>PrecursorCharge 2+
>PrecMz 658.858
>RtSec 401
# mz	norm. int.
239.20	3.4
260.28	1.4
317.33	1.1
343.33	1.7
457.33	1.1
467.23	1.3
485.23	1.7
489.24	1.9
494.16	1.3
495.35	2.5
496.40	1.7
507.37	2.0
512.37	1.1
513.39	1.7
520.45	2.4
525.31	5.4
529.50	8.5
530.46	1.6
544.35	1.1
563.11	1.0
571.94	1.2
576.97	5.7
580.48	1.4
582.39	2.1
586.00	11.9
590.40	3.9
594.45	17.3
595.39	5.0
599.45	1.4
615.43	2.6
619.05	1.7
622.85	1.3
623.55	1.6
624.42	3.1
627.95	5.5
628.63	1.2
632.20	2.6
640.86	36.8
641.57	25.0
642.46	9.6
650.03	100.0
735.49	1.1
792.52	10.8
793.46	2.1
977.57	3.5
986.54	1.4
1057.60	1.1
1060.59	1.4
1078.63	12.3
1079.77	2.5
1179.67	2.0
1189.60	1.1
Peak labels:
b2 239.20
y2 260.28
b11++ 529.50
y6 582.39
b12++ 586.00
y12++ 590.40
precursor-H2O++ 650.03
y8 792.52
y8 isotope 793.46
y10 977.57
b10 986.54
b11 1057.60
y11 1078.63
y11 isotope 1079.77
ID: HTTGQPLGGHAIK
Certainty: 99%
Alternatives: none found
Monoisotopic mass: 1315.6997 Da; Explained intensity: 51%; Backbone bonds with an ion: 8 of 12; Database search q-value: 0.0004; Observed mass: 1315.701 Da

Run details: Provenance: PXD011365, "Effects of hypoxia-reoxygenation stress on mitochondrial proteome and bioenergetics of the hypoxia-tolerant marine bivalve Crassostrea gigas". The sample is from Magallana gigas. The sample was digested using trypsin. MS2 fragmentation method: CID. Expect fragment mass errors of up to 0.5 m/z.